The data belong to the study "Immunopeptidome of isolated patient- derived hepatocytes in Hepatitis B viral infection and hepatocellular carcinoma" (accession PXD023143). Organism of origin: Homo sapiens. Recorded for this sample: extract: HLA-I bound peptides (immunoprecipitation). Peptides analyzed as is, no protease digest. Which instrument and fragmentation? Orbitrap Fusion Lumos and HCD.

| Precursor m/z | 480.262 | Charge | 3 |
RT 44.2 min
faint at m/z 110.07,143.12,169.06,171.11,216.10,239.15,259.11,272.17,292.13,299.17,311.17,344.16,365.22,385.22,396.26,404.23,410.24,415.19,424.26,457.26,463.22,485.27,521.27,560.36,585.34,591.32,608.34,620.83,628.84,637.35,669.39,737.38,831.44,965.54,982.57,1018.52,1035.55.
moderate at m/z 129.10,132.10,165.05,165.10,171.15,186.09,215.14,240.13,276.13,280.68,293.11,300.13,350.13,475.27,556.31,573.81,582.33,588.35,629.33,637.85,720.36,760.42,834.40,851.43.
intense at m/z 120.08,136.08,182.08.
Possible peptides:
1) FQKAINEKLGQY	0.99
Molecular formula: C66H103N17O19
Matched intensity: 61%
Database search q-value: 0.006
Residues whose order the peaks leave open: F1-Q2, K8-Q11
Assignments: 120.08 (Imm-F), 136.08 (Imm-Y), 143.12 (int(LG-CO)), 171.11 (int(LG)), 182.08 (y(1)), 186.09 (int(GQ)), 259.11 (b(2)-NH3), 276.13 (b(2)), 292.13 (y(2)-H2O), 293.11 (y(2)-NH3), 299.17 (int(AIN)), 350.13 (y(3)-NH3), 404.23 (b(3)), 457.26 (b(4)-H2O), 463.22 (y(4)-NH3), 475.27 (b(4)), 485.27 (int(INEK)), 556.31 (b(10)-H2O++), 560.36 (a(5)), 573.81 (y(10)-NH3++), 582.33 (y(10)++), 588.35 (b(5)), 591.32 (y(5)-NH3), 608.34 (y(5)), 637.35 (y(11)-H2O++), 637.85 (y(11)-NH3++), 720.36 (y(6)-NH3), 737.38 (y(6)), 831.44 (b(7)), 834.40 (y(7)-NH3), 851.43 (y(7)), 1018.52 (y(9)-NH3), 1035.55 (y(9))